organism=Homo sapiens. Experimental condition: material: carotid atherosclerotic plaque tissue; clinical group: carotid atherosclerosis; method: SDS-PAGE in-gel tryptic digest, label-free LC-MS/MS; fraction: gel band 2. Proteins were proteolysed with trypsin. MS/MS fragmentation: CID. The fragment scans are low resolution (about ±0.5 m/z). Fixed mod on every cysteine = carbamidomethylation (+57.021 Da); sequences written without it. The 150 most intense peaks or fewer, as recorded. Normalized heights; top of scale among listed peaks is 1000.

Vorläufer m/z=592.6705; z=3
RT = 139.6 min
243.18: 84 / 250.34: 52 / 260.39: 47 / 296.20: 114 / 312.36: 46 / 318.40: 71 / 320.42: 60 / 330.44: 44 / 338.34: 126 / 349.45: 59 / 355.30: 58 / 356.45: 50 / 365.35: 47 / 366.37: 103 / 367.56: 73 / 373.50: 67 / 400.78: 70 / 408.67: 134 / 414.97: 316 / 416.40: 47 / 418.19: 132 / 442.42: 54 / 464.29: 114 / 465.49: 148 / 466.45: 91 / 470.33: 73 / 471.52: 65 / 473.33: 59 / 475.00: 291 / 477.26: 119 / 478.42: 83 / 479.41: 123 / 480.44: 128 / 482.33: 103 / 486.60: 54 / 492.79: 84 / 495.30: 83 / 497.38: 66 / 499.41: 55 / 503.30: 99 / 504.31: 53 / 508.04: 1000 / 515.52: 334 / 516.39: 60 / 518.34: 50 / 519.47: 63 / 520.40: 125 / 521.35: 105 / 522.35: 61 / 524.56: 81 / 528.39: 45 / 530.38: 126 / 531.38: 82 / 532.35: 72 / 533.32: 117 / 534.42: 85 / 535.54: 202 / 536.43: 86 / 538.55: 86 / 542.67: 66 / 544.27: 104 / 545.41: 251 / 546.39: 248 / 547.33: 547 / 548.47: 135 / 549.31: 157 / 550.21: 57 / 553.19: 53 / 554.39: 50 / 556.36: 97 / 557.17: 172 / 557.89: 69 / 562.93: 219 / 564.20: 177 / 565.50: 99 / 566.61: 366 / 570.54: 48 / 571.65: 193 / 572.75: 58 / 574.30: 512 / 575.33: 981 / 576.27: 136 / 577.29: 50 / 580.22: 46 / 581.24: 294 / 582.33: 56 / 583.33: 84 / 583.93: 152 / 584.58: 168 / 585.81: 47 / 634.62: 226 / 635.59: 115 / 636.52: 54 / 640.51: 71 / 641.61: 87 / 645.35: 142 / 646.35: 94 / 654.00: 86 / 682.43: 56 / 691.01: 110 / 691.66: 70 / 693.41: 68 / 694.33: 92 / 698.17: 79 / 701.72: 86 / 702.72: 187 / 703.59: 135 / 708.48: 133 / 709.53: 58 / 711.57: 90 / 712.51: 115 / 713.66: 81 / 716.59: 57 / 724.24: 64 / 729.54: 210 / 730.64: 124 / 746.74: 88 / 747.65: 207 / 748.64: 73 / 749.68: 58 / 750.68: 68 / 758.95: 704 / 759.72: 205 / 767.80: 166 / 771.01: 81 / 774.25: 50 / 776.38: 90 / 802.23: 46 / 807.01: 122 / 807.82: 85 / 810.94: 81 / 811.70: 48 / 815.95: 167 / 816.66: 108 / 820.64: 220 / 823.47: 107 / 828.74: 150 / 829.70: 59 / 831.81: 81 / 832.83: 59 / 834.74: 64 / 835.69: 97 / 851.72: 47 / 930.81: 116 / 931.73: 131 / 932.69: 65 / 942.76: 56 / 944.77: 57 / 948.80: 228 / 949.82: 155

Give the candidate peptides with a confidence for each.
IENLTSAVNSLNFIIK
Estimated probability: 99%

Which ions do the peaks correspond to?
260.39 (y2); 373.50 (y3); 414.97 (b8^2); 475.00 (y8^2); 515.52 (b10^2); 524.56 (y9^2); 634.62 (y5); 635.59 (y5+i); 640.51 (b6-H2O); 702.72 (b13^2); 711.57 (b7-H2O); 712.51 (b7-NH3); 729.54 (b7); 747.65 (y6); 748.64 (y6+i); 758.95 (b14^2); 767.80 (y14^2); 816.66 (y7-H2O); 834.74 (y7); 942.76 (b9); 948.80 (y8); 949.82 (y8+i)

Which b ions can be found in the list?
b7, b8, b9, b10, b13 and b14.

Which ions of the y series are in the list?
y2, y3, y5, y6, y7, y8, y9 and y14.

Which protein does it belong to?
Multimerin-1 (MMRN1, Q13201), residues 678 to 693.

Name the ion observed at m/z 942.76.
Ion b9 is the peak at m/z 942.76: the first 9 residues (IENLTSAVN), charge 1+.